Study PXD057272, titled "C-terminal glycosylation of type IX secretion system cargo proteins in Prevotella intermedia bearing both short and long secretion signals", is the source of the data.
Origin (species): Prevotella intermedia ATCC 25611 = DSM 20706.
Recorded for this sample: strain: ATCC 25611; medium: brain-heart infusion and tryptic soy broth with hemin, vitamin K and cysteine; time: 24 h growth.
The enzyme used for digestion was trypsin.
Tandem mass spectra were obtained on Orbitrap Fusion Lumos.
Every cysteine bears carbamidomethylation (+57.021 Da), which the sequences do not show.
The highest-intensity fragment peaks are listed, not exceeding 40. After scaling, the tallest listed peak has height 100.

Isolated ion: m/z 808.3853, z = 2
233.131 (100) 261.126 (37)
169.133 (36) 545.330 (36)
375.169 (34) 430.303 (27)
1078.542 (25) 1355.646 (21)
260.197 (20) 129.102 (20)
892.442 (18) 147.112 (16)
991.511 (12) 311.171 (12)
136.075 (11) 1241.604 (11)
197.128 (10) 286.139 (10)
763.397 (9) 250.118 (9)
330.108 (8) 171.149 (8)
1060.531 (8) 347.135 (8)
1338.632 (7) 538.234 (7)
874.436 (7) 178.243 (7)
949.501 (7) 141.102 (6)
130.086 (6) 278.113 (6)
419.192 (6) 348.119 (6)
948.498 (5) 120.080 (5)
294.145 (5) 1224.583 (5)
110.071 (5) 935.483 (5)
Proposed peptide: M[+15.9949]INYSVEW[+31.9898]DGILK
Confidence: 0.90
Molecular formula: C72H110N16O24S
Theoretical neutral mass: 1614.7600 Da
Share of listed intensity explained: 83%
Cleavages seen: 10 of 12
Protein: Nuclease (nucD, A0A140JTF3)
Protein positions: 136-148
Taxon: Prevotella intermedia
Measured neutral mass: 1614.756 Da
Stretches of unproven order: M1-I2, G10-I11
Annotated peaks: {"y1": 147.112, "y2": 260.197, "y4": 430.303, "y5": 545.330, "y6": 763.397, "y7": 892.442, "y8": 991.511, "y9": 1078.542, "y10": 1241.604, "y11": 1355.646, "b2": 261.126, "b3": 375.169, "b4": 538.234, "y1-18": 129.102, "y1-17": 130.086, "y7-18": 874.436, "y9-18": 1060.531, "y10-17": 1224.583, "y11-17": 1338.632, "b2-64": 197.128, "b3-64": 311.171, "a2": 233.131, "internal-NY-28": 250.118, "internal-NY": 278.113, "internal-DGI": 286.139, "internal-EW[+31.9898]-18": 330.108, "internal-EW[+31.9898]": 348.119, "immonium Y": 136.075}